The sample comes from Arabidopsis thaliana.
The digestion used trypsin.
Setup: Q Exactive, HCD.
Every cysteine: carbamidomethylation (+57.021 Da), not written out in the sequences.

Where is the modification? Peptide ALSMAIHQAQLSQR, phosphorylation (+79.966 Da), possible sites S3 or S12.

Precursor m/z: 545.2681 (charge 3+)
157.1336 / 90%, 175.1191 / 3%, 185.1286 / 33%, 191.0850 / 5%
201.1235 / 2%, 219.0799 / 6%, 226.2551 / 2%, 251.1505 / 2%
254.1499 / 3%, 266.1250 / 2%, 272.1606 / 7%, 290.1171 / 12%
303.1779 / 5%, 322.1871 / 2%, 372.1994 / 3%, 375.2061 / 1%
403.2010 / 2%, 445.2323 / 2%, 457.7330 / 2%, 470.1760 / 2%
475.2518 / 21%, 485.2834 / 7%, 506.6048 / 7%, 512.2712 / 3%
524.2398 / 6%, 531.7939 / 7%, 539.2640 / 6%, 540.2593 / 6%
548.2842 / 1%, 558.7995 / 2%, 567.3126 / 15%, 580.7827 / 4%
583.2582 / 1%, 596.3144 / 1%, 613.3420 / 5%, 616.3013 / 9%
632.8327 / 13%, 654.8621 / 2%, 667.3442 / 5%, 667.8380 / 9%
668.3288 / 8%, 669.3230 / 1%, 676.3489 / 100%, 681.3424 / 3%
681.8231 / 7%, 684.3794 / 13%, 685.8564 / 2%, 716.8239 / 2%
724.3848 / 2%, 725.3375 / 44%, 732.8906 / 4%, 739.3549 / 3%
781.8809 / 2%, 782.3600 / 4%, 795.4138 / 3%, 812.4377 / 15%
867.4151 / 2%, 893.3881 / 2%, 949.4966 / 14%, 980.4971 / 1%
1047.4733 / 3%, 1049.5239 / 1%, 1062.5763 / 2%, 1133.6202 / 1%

Site assignment: S12 (ALSMAIHQAQLS[+79.9663]QR). Agreement with b3 at 272.1606, y10^2+ at 616.3013 and y11^2+ at 681.8231 is found for S12 but not for S3.

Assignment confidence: secure
Peak identities: 157.1336 a2; 175.1191 y1; 185.1286 b2; 191.0850 int(SM-CO); 201.1235 int(LS); 219.0799 int(SM); 251.1505 int(IH); 254.1499 b3-H2O; 266.1250 int(HQ); 272.1606 b3; 290.1171 int(SMA); 303.1779 y2; 322.1871 int(AIH); 372.1994 y3-H3PO4; 375.2061 a4; 403.2010 b4; 470.1760 y3; 475.2518 y8-H3PO4^2+; 485.2834 y4-H3PO4; 524.2398 y8^2+; 531.7939 y9-H3PO4^2+; 539.2640 p-H2O^3+; 567.3126 y10-H3PO4^2+; 580.7827 y9^2+; 583.2582 y4; 613.3420 y5-H3PO4; 616.3013 y10^2+; 632.8327 y11-H3PO4^2+; 676.3489 y12-H3PO4^2+; 681.8231 y11^2+; 684.3794 y6-H3PO4; 716.8239 y12-NH3^2+; 724.3848 b7; 725.3375 y12^2+; 732.8906 y13-H3PO4^2+; 781.8809 y13^2+; 782.3600 y6; 812.4377 y7-H3PO4; 893.3881 y7-NH3; 949.4966 y8-H3PO4; 1047.4733 y8; 1062.5763 y9-H3PO4; 1133.6202 y10-H3PO4